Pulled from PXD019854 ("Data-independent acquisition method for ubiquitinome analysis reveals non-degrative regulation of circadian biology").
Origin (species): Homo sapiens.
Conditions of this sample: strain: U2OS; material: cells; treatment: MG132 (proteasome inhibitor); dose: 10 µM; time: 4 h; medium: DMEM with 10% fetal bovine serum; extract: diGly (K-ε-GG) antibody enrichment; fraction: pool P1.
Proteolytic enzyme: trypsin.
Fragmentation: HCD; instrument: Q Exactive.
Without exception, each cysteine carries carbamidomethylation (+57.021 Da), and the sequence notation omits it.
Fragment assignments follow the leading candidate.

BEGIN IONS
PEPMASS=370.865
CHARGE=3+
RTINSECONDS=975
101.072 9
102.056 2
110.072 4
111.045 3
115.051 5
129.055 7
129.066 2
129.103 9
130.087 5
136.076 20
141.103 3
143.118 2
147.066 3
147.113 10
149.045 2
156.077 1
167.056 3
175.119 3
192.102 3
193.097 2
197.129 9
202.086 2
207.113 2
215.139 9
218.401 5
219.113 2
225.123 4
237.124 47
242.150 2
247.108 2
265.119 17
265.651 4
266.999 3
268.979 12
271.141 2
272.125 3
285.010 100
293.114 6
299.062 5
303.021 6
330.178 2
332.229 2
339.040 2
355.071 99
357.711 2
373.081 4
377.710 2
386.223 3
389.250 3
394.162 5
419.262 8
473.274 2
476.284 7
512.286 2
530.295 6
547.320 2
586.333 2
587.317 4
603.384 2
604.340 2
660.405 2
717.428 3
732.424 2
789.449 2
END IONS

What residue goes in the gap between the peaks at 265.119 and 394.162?
The residue matching the gap of 129.043 is glutamate (E), residue mass 129.043.

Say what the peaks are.
147.113 (y1), 389.250 (y2), 476.284 (y3), 604.340 (y4), 717.428 (y5), 265.119 (b2), 394.162 (b3), 129.103 (y1-H2O), 130.087 (y1-NH3), 586.333 (y4-H2O), 587.317 (y4-NH3), 247.108 (b2-H2O), 237.124 (a2), 101.072 (immonium Q), 102.056 (immonium E), 136.076 (immonium Y)

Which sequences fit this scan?
TYELQSK(+114.04)K, probability 99%